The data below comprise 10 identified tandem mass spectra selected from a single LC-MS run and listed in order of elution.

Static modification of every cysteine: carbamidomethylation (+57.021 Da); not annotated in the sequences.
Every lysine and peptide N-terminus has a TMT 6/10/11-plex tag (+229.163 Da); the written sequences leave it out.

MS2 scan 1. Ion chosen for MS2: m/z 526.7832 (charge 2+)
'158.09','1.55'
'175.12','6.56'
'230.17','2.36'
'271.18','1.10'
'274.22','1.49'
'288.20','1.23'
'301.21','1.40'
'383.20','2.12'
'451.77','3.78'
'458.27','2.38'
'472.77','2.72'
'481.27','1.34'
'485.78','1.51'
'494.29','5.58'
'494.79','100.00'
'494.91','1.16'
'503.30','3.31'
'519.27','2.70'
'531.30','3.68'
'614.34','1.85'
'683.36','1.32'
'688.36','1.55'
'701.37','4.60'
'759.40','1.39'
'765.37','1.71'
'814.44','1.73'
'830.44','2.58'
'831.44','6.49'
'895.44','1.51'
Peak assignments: 175.12 is y1 +R, 288.20 is y2 +I, 301.21 is b1 +A, 531.30 is b3 +TE, 765.37 is b5 +M[Oxidation]S, 158.09 is y1-NH3, 271.18 is y2-NH3, 458.27 is y4-CH4SO, 688.36 is y6-CH4SO, 614.34 is b4-CH4SO, 701.37 is b5-CH4SO, 503.30 is a3, 494.79 is p-CH4SO^2, 230.17 is whole tag
Ranked matches:
* ATEM[Oxidation]SIR, probability 90%
PTMs: oxidation on M4
Molecular formula: C40[13C]4H78N11[15N]O15S
Cleavages seen: 4 of 6
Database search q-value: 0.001
Precursor neutral mass: 1051.552 Da

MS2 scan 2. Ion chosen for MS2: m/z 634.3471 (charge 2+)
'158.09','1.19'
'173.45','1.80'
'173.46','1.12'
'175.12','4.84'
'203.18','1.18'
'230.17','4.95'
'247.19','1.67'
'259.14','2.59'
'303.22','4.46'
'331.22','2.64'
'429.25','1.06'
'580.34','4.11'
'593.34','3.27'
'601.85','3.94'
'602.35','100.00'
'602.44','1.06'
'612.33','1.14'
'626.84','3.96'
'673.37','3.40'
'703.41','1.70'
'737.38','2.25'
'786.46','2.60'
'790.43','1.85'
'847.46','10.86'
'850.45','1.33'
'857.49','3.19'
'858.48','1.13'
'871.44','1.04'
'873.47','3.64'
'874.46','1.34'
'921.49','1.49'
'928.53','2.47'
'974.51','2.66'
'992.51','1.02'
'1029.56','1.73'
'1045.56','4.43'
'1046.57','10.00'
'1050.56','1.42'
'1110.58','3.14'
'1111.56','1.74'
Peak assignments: 175.12 is y1 +R, 703.41 is y7, 790.43 is y8 +S, 331.22 is b1 +T, 737.38 is b5, 850.45 is b6 +L, 921.49 is b7 +A, 992.51 is b8 +A, 158.09 is y1-NH3, 259.14 is y2-NH3, 873.47 is y9-CH4SO, 673.37 is b5-CH4SO, 786.46 is b6-CH4SO, 857.49 is b7-CH4SO, 928.53 is b8-CH4SO, 974.51 is b8-H2O, 303.22 is a1, 602.35 is p-CH4SO^2, 230.17 is whole tag
Ranked matches:
* TM[Oxidation]STALAATR, probability 90%
PTMs: oxidation on M2
Molecular formula: C49[13C]4H95N14[15N]O18S
Cleavages seen: 8 of 9
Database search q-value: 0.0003
Source protein: Sorbitol dehydrogenase (SDH, Q9FJ95)
Protein's organism: Arabidopsis thaliana
Precursor neutral mass: 1266.680 Da

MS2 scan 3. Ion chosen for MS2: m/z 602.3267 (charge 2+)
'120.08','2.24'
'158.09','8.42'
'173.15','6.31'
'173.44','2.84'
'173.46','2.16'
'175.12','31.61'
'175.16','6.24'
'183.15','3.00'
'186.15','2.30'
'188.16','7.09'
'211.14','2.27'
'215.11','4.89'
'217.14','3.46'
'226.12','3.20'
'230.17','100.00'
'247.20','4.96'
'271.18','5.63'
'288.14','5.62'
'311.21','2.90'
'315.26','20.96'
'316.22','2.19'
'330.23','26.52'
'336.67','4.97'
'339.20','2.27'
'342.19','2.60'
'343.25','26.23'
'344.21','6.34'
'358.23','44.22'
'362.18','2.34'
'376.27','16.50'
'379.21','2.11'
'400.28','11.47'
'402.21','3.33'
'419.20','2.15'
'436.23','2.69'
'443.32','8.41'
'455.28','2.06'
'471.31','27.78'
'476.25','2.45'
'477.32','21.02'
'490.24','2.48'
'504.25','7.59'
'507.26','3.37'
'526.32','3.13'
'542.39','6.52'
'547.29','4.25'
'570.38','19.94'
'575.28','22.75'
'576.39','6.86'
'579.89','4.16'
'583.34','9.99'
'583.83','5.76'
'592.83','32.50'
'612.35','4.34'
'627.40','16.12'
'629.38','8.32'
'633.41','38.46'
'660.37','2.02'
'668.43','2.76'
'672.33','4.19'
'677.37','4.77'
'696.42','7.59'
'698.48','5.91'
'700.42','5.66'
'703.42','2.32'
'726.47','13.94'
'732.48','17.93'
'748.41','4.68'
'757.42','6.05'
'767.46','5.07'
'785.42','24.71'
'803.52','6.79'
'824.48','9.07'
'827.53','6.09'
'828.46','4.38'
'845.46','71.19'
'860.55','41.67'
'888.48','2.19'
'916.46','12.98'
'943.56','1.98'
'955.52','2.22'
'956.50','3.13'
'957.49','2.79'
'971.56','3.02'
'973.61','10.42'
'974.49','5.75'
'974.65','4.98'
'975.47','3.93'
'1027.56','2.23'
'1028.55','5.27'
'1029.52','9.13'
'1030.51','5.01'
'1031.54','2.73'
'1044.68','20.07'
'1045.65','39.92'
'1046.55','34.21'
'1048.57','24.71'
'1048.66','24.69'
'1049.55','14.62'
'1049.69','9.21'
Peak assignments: 175.12 is y1 +R, 629.38 is y5, 700.42 is y6 +A, 344.21 is b1 +N, 504.25 is b2 +C, 575.28 is b3 +A, 672.33 is b4 +P, 785.42 is b5 +I, 916.46 is b6 +M, 158.09 is y1-NH3, 271.18 is y2-NH3, 402.21 is y3-NH3, 612.35 is y5-NH3, 316.22 is a1, 476.25 is a2, 547.29 is a3, 757.42 is a5, 230.17 is whole tag
Ranked matches:
* NCAPIMLR, probability 90%
PTMs: only the fixed ones
Molecular formula: C48[13C]4H91N14[15N]O13S2
Cleavages seen: 7 of 7
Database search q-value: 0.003
Precursor neutral mass: 1202.639 Da
Probably mixed in: IGAVGVTK/2 at m/z 601.90, with 376.27 is y1, 400.28 is b2, 471.31 is b3, 477.32 is y2, 570.38 is b4, 576.39 is y3, 627.40 is b5, 633.41 is y4, 726.47 is b6, 732.48 is y5, 803.52 is y6

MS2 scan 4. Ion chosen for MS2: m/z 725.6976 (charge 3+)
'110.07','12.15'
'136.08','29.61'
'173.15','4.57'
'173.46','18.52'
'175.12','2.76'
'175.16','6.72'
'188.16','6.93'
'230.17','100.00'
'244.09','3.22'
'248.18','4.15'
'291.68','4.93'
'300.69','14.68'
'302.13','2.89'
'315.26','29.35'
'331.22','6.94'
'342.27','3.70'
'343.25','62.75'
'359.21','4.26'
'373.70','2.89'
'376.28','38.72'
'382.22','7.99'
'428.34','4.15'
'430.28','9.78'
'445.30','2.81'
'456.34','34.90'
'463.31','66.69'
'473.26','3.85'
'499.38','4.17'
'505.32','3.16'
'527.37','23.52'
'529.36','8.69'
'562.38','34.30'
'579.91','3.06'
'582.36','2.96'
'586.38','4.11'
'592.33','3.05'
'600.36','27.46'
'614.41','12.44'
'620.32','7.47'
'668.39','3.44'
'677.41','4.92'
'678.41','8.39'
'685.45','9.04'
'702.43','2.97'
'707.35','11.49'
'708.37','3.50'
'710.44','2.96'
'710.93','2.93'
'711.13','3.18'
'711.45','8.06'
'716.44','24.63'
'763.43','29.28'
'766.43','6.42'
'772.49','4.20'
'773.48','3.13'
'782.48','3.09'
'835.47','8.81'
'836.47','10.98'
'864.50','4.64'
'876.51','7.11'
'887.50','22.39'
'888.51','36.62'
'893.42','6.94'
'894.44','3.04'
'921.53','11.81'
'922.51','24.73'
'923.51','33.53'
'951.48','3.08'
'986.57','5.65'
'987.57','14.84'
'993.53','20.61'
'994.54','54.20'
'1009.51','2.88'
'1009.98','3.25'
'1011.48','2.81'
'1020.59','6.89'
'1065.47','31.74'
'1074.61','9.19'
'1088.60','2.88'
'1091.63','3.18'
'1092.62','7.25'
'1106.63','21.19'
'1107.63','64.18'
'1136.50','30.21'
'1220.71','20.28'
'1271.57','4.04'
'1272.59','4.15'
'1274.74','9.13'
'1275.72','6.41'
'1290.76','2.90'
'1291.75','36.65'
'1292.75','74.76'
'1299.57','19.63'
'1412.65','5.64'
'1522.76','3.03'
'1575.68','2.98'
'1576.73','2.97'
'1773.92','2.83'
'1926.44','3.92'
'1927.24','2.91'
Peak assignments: 376.28 is y1 +K, 463.31 is y2 +S, 600.36 is y3 +H, 300.69 is y3^2, 763.43 is y4 +Y, 382.22 is y4^2, 876.51 is y5 +I, 359.21 is b1 +E, 473.26 is b2 +N, 620.32 is b3 +F, 707.35 is b4 +S, 893.42 is b6 +GE, 1065.47 is b8 +GD, 1136.50 is b9 +A, 1299.57 is b10 +Y, 1412.65 is b11 +I, 445.30 is y2-H2O, 291.68 is y3-H2O^2, 1092.62 is y7-H2O, 331.22 is a1, 592.33 is a3, 1271.57 is a10, 244.09 is int. GEG, 110.07 is immonium H, 136.08 is immonium Y, 230.17 is whole tag
Ranked matches:
* ENFSGEGDAYIYHSK, probability 99%
PTMs: only the fixed ones
Molecular formula: C92[13C]8H145N21[15N]2O31
Cleavages seen: 12 of 14
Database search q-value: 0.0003
Source protein: Probable NADH dehydrogenase [ubiquinone] 1 alpha subcomplex subunit 12 (At3g03100, Q9M9M9)
Protein's organism: Arabidopsis thaliana
Precursor neutral mass: 2174.071 Da

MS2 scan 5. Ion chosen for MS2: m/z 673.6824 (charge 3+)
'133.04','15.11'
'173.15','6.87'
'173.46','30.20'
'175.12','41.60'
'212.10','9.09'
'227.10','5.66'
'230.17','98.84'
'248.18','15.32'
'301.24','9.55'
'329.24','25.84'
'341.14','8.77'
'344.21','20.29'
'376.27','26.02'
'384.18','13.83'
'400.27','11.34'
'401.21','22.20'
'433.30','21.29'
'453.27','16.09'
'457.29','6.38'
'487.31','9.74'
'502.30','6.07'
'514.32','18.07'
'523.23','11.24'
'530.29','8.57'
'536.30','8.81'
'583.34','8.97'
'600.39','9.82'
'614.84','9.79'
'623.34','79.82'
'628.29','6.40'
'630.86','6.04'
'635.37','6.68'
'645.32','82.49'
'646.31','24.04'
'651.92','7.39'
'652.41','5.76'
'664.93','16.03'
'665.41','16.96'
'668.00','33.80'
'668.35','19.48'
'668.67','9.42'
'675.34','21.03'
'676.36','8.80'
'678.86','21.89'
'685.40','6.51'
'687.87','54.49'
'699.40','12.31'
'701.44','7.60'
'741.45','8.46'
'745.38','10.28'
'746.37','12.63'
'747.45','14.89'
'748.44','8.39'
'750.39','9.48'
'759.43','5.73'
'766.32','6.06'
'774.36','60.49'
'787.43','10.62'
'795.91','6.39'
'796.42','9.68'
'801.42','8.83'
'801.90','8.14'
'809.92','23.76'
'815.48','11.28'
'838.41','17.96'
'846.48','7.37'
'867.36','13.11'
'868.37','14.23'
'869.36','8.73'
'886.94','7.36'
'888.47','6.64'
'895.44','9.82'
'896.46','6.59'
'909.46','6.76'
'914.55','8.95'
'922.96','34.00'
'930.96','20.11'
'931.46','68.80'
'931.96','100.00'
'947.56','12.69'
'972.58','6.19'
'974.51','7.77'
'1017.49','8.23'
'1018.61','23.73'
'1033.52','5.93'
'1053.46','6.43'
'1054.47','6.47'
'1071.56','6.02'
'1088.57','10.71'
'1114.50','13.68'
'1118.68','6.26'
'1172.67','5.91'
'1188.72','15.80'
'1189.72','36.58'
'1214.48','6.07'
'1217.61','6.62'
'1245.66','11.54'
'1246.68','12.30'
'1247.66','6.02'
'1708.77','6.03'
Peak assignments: 175.12 is y1 +R, 401.21 is y3 +PE, 453.27 is y5^2 +FK, 623.34 is y8^2 +PNE, 687.87 is y9^2 +E, 745.38 is y10^2 +D, 838.41 is y11^2 +W, 344.21 is b1 +N, 530.29 is b2 +W, 645.32 is b3 +D, 774.36 is b4 +E, 1114.50 is b7 +PNE, 809.92 is b9^2 +FK, 922.96 is b11^2 +PE, 384.18 is y3-NH3, 741.45 is y4-NH3, 678.86 is y9-H2O^2, 628.29 is b3-NH3, 502.30 is a2, 746.37 is a4, 668.00 is p-NH3^3, 341.14 is int. EPN, 230.17 is whole tag
Ranked matches:
* NWDEPNEFKPER, probability 99%
PTMs: only the fixed ones
Molecular formula: C85[13C]8H137N21[15N]2O27
Cleavages seen: 7 of 11
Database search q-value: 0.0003
Precursor neutral mass: 2018.025 Da
Probably mixed in: VASLTNVGK/2 at m/z 673.92, with 376.27 is y1, 400.27 is b2, 433.30 is y2, 487.31 is b3, 600.39 is b4, 701.44 is b5, 747.45 is y5, 815.48 is b6, 914.55 is b7, 1018.61 is y8

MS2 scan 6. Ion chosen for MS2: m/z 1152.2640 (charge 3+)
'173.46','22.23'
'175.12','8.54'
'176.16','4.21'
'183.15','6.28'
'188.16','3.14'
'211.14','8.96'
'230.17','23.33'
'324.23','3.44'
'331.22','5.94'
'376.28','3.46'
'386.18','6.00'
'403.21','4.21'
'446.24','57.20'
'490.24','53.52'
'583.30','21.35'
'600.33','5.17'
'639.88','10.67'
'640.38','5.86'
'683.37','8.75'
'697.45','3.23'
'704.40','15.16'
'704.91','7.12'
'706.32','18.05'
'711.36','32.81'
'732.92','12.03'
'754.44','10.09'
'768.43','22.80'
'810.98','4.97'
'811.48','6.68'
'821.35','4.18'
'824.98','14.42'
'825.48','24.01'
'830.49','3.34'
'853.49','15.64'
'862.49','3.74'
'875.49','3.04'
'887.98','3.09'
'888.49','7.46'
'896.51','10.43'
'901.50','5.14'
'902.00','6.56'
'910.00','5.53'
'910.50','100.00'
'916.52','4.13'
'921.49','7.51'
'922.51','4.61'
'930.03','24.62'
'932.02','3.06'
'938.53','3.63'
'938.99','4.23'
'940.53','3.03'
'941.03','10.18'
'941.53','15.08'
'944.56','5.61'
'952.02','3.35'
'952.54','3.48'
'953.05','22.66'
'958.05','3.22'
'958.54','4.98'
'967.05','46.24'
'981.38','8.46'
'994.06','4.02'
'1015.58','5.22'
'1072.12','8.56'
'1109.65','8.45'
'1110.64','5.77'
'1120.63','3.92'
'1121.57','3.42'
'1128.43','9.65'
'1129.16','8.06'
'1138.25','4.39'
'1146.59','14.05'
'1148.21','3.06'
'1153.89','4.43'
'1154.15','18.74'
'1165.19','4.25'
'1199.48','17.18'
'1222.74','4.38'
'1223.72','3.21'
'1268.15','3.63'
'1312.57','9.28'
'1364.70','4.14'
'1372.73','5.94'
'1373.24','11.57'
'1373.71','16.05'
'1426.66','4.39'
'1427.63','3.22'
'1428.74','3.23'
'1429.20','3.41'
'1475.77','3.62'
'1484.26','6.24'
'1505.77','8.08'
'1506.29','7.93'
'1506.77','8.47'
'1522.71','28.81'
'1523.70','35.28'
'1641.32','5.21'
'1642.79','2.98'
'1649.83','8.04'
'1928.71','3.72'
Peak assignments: 175.12 is y1 +R, 403.21 is y3 +PM, 490.24 is y4 +S, 706.32 is y6 +TD, 821.35 is y7 +D, 981.38 is y8 +C, 1128.43 is y9 +F, 1199.48 is y10 +A, 1312.57 is y11 +I, 1522.71 is y13 +PI, 1372.73 is y23^2, 331.22 is b1 +T, 446.24 is b2 +D, 583.30 is b3 +H, 711.36 is b4 +Q, 921.49 is b6 +PI, 639.88 is b7^2 +K, 704.40 is b8^2 +E, 732.92 is b9^2 +G, 768.43 is b10^2 +A, 824.98 is b11^2 +L, 853.49 is b12^2 +G, 910.50 is b13^2 +N, 967.05 is b14^2 +I, 1015.58 is b15^2 +P, 1072.12 is b16^2 +I, 386.18 is y3-NH3, 901.50 is b13-H2O^2, 902.00 is b13-NH3^2, 958.05 is b14-H2O^2, 958.54 is b14-NH3^2, 683.37 is a4, 1146.59 is p-NH3^3, 211.14 is int. PI, 324.23 is int. IPI, 697.45 is int. PIKE, 230.17 is whole tag, 825.48 is b11^2 iso1, 1373.24 is y23^2 iso1, 1523.70 is y13 iso1
Ranked matches:
* TDHQPIKEGALGNIPIIAFCDTDSPMR, probability 99%
PTMs: only the fixed ones
Molecular formula: C145[13C]8H246N38[15N]2O46S2
Cleavages seen: 23 of 26
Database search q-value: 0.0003
Precursor neutral mass: 3453.770 Da

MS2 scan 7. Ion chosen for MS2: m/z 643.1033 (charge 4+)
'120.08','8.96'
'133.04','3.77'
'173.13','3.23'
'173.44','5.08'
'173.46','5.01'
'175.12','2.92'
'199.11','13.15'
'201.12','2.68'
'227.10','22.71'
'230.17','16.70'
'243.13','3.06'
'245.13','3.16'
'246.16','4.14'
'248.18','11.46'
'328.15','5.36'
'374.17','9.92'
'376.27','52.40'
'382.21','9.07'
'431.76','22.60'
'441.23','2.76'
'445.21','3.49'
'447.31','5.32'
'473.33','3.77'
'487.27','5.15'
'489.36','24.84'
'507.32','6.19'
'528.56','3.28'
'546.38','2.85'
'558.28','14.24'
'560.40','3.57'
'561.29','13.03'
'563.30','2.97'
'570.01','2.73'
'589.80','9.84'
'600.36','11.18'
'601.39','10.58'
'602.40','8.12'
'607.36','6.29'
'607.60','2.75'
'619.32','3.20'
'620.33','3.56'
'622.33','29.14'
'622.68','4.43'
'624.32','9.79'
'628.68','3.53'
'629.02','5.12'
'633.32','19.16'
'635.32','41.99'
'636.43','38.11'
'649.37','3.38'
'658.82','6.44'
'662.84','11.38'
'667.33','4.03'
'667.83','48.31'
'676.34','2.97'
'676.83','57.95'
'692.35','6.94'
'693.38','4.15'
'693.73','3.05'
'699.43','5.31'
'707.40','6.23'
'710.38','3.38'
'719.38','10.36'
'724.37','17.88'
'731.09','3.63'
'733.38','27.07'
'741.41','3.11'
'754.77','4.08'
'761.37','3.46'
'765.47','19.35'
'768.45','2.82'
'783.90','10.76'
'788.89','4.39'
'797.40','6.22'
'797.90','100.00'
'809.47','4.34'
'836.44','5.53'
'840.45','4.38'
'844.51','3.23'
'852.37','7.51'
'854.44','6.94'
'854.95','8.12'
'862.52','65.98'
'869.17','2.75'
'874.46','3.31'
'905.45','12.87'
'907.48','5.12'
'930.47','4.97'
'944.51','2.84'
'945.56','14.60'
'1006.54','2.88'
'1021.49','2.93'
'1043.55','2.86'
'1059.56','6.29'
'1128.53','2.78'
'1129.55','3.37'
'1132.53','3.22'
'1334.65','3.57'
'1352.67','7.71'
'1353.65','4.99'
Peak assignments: 376.27 is y1 +K, 489.36 is y2 +L, 636.43 is y3 +F, 765.47 is y4 +E, 862.52 is y5 +P, 431.76 is y5^2, 561.29 is b8^2, 589.80 is b9^2 +G, 633.32 is b10^2 +S, 1352.67 is b11 +S, 676.83 is b11^2, 733.38 is b12^2 +I, 797.90 is b13^2 +E, 854.44 is b14^2 +I, 844.51 is y5-H2O, 600.36 is y8-H2O^2, 874.46 is b6-NH3, 624.32 is b10-H2O^2, 1334.65 is b11-H2O, 667.83 is b11-H2O^2, 724.37 is b12-H2O^2, 788.89 is b13-H2O^2, 173.13 is int. SI-CO, 199.11 is int. PE-CO, 201.12 is int. SI, 227.10 is int. PE, 243.13 is int. IE, 374.17 is int. PEF, 120.08 is immonium F, 230.17 is whole tag, 854.95 is b14^2 iso1
Ranked matches:
* RPSSSFTEGSSIEIPEFLK, probability 99%
PTMs: only the fixed ones
Molecular formula: C110[13C]8H187N25[15N]2O36
Cleavages seen: 11 of 18
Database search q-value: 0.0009
Precursor neutral mass: 2568.384 Da

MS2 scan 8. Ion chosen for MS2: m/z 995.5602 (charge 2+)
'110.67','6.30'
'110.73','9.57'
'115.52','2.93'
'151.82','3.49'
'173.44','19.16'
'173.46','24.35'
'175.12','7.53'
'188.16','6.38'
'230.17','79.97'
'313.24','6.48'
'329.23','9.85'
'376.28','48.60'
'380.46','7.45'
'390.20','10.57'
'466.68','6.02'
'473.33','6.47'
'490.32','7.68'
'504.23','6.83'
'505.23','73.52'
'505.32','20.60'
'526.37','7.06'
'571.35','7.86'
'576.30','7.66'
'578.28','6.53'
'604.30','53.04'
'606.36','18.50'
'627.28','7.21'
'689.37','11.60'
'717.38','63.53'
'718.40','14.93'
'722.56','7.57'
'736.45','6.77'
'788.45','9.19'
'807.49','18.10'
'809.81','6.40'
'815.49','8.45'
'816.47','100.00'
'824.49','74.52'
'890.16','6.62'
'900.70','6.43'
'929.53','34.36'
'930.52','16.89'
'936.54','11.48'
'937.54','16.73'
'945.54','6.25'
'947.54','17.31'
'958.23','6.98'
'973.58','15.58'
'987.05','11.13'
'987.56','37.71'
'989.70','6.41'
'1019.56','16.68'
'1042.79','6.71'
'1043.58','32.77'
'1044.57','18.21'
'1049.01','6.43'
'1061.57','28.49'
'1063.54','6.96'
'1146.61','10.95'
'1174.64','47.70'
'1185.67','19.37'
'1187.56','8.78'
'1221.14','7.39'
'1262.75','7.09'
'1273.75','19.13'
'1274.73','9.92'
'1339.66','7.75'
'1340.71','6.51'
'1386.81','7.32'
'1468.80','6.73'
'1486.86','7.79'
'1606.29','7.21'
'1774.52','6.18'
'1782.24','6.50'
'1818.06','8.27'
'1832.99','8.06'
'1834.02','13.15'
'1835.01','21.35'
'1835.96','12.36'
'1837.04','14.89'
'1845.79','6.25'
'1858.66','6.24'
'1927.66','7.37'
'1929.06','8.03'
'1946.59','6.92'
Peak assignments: 376.28 is y1 +K, 505.32 is y2 +E, 606.36 is y3 +T, 947.54 is y6 +MPL, 1061.57 is y7 +N, 1273.75 is y9 +VI, 1386.81 is y10 +I, 390.20 is b1 +C, 505.23 is b2 +D, 604.30 is b3 +V, 717.38 is b4 +I, 929.53 is b6 +VI, 1043.58 is b7 +N, 930.52 is y6-NH3, 1044.57 is y7-NH3, 576.30 is a3, 987.05 is p-NH3^2, 230.17 is whole tag
Ranked matches:
* CDVIVINMPLTEK, probability 99%
PTMs: only the fixed ones
Molecular formula: C82[13C]8H154N18[15N]2O25S2
Cleavages seen: 9 of 12
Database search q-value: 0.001
Precursor neutral mass: 1989.106 Da

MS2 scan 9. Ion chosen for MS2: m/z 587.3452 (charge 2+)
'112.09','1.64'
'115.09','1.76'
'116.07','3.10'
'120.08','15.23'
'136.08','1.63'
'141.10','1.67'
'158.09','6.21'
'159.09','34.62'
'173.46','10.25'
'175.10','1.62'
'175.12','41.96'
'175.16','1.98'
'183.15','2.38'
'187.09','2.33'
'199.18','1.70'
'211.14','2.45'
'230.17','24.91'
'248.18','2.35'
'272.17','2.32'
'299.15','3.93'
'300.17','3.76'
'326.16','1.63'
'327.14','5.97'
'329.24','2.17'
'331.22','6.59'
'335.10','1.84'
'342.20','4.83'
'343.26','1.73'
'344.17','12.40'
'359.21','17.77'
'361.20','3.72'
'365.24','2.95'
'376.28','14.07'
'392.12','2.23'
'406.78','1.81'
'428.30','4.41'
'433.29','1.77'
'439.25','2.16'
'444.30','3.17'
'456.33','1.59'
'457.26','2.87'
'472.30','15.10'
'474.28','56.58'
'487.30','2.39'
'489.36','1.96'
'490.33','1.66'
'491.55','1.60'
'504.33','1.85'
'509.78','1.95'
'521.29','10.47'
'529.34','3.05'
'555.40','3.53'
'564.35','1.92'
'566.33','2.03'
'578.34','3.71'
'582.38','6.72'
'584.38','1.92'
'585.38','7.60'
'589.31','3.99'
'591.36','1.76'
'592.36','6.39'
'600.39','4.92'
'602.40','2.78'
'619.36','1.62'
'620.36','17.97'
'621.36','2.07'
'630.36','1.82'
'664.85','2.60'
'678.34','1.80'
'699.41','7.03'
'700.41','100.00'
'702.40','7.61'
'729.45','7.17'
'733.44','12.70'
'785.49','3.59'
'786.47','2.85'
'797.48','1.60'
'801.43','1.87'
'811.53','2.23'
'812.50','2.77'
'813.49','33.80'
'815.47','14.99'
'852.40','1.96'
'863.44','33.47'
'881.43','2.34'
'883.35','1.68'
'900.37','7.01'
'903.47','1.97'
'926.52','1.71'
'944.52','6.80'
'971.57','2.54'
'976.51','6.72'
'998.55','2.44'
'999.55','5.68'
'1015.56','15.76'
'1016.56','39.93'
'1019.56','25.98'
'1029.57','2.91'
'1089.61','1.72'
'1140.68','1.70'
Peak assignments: 175.12 is y1 +R, 361.20 is y2 +W, 474.28 is y3 +L, 589.31 is y4 +D, 702.40 is y5 +L, 815.47 is y6 +I, 359.21 is b1 +E, 472.30 is b2 +I, 585.38 is b3 +L, 700.41 is b4 +D, 813.49 is b5 +L, 158.09 is y1-NH3, 344.17 is y2-NH3, 457.26 is y3-NH3, 331.22 is a1, 444.30 is a2, 578.34 is p-H2O^2, 300.17 is int. LW, 342.20 is int. ILD, 112.09 is immonium R-NH3, 159.09 is immonium W, 230.17 is whole tag
Ranked matches:
* EILDLWR, probability 99%
PTMs: only the fixed ones
Molecular formula: C52[13C]4H89N12[15N]O14
Cleavages seen: 6 of 6
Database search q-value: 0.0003
Precursor neutral mass: 1172.676 Da

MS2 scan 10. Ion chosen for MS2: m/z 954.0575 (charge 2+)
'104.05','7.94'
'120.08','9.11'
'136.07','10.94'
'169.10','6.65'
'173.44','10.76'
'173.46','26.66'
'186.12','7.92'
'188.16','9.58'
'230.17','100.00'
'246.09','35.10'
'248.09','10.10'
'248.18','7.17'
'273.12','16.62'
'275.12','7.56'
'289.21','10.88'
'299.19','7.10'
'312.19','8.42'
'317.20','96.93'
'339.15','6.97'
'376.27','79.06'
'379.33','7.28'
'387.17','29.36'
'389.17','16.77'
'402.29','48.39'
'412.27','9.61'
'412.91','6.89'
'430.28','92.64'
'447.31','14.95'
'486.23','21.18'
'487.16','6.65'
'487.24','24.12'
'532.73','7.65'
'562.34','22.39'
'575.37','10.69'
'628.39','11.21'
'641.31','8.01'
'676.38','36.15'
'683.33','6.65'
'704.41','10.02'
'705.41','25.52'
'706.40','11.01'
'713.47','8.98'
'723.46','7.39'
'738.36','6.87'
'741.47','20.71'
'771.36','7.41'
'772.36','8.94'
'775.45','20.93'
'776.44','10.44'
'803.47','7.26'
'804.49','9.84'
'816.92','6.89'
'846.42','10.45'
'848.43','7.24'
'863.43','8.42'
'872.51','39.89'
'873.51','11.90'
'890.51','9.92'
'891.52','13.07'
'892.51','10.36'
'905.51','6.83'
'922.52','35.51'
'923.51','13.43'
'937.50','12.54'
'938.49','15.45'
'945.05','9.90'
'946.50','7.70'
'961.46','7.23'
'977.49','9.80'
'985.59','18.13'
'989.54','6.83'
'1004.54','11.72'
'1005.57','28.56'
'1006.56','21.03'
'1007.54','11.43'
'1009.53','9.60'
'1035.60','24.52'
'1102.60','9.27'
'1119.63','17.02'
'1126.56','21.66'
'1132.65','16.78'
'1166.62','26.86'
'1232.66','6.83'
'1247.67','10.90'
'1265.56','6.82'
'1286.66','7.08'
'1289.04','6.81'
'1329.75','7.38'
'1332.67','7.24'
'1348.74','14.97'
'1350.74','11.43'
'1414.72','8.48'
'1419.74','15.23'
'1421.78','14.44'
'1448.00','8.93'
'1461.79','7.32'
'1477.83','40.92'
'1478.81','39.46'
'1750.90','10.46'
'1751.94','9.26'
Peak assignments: 376.27 is y1 +K, 562.34 is y3 +GE, 676.38 is y4 +N, 775.45 is y5 +V, 922.52 is y6 +F, 1035.60 is y7 +I, 1477.83 is y11, 317.20 is b1 +S, 430.28 is b2 +I, 628.39 is b4 +PT, 741.47 is b5 +I, 872.51 is b6 +M, 985.59 is b7 +I, 412.27 is b2-H2O, 723.46 is b5-H2O, 289.21 is a1, 402.29 is a2, 713.47 is a5, 945.05 is p-H2O^2, 312.19 is int. IPT, 104.05 is immonium M, 120.08 is immonium F, 230.17 is whole tag
Ranked matches:
* SIPTIMIFVNGEK, probability 99%
PTMs: only the fixed ones
Molecular formula: C82[13C]8H149N17[15N]2O23S
Cleavages seen: 10 of 12
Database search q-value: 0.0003
Precursor neutral mass: 1906.100 Da

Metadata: Sample from Arabidopsis thaliana. Recorded for this sample: material: seedling. Protease: trypsin. Precursors were fragmented using HCD; instrument: Q Exactive.